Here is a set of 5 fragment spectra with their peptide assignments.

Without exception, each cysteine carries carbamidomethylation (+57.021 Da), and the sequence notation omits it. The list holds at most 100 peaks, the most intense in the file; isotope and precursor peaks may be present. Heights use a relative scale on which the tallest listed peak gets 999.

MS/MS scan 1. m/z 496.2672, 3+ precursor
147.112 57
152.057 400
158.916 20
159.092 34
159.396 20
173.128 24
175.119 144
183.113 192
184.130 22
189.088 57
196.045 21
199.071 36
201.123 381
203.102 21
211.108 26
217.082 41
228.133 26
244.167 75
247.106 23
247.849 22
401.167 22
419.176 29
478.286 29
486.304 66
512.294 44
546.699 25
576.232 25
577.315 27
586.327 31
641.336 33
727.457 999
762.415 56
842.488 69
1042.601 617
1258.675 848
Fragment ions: y1 +R 175.119 | y6 727.457 | y7 +D 842.488 | y8 2+ +I 478.286 | y9 +S 1042.601 | y10 2+ +E 586.327 | y11 +S 1258.675 | y10-H2O 2+ 577.315 | b2-H2O 211.108 | a2 201.123 | int. SE-CO 189.088 | int. SE-H2O 199.071 | int. SE 217.082
Shortlist:
1. EVSESIDIRPVSR 99%
Share of listed intensity explained: 72%

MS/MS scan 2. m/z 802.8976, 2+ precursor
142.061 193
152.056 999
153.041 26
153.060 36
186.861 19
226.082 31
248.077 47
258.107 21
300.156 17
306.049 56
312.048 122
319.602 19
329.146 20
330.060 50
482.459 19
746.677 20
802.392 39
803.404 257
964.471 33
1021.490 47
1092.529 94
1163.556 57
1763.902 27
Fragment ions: y10 964.471 | y11 +G 1021.490 | y12 +A 1092.529 | y13 +A 1163.556 | b3 +LDA 300.156
Shortlist:
1. LDAAAAAGASDSATGLSR 90%
Share of listed intensity explained: 11%

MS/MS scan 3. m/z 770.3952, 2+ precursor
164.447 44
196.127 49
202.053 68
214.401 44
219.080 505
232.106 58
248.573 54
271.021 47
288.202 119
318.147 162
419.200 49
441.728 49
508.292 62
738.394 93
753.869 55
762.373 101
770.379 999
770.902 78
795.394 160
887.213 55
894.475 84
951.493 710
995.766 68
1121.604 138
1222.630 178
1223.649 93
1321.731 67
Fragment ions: y6 738.394 | y7 +G 795.394 | y8 +V 894.475 | y9 +G 951.493 | y11 +AV 1121.604 | y12 +T 1222.630 | y13 +V 1321.731 | b2 +AM(ox) 219.080 | b3 +V 318.147 | b4 +T 419.200
Shortlist:
1. AM(ox)VTAVGVGYSNLNK 90%
Share of listed intensity explained: 51%

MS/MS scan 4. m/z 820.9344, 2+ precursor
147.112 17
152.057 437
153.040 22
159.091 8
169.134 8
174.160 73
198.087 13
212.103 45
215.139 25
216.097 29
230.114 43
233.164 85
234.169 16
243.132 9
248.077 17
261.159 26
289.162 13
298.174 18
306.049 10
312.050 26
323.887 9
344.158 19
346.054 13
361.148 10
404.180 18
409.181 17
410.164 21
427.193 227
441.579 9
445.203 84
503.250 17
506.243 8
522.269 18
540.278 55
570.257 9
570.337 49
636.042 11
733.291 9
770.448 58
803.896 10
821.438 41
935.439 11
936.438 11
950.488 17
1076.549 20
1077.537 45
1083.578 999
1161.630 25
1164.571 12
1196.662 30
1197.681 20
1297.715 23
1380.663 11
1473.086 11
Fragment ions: y3 +GGR 289.162 | y6 +PAL 570.337 | y8 +SL 770.448 | y11 +PTD 1083.578 | y12 +I 1196.662 | y13 +T 1297.715 | b2 +NT 216.097 | b3 +Q 344.158 | b4 +T 445.203 | b2-H2O 198.087 | b4-H2O 427.193 | b5-H2O 540.278 | int. TQ-H2O 212.103 | int. TI 215.139 | int. TQ 230.114 | int. SLP 298.174
Shortlist:
1. NTQTIPTDSLPALGGR 90%
Share of listed intensity explained: 60%

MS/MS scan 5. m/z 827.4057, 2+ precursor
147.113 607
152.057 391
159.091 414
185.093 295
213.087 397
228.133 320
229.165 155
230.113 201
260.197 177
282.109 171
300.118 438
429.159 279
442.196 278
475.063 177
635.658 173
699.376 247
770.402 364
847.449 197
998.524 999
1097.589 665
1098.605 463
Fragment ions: y1 +K 147.113 | y2 +L 260.197 | y5 +YEF 699.376 | y6 +A 770.402 | y8 +DI 998.524 | y9 +V 1097.589 | b2 +SP 185.093 | b3 +D 300.118 | b4 +E 429.159 | b3-H2O 282.109 | int. PD 213.087 | int. QV 228.133
Shortlist:
1. SPDEQVDIAYEFLK 99%
Share of listed intensity explained: 67%

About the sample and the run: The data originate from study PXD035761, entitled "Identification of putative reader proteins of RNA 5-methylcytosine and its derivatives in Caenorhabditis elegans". The sample was prepared from Caenorhabditis elegans. Digestion of the proteins employed trypsin. Instrument for these spectra: Q Exactive. Peaks come from MaxQuant's processed lists, in which most multiply charged fragments are given as 1+.